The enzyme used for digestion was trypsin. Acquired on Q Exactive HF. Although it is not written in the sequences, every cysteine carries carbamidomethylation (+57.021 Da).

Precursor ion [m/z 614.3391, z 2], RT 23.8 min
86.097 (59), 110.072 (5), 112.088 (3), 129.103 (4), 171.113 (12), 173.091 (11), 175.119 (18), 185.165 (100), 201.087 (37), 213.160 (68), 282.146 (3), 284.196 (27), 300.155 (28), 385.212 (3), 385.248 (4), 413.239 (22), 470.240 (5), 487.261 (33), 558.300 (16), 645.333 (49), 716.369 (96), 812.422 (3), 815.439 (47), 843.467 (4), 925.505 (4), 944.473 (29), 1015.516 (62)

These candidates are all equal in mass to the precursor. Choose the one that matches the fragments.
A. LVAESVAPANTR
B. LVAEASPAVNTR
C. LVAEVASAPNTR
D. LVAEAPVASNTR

LVAEVASAPNTR, candidate C. Matched b and y ions per candidate: 8 for A, 7 for B, 11 for C and 7 for D.

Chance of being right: 99%
Identified fragments:
immonium L/I: 86.10
immonium R-NH3: 112.09
internal VA: 171.11
internal AE-CO: 173.09
y1: 175.12
a2: 185.17
internal AE: 201.09
b2: 213.16
internal VAE-H2O: 282.15
b3: 284.20
internal VAE: 300.16
b4: 413.24
y4-NH3: 470.24
y4: 487.26
y5: 558.30
y6: 645.33
y7: 716.37
y8: 815.44
y9: 944.47
y10: 1015.52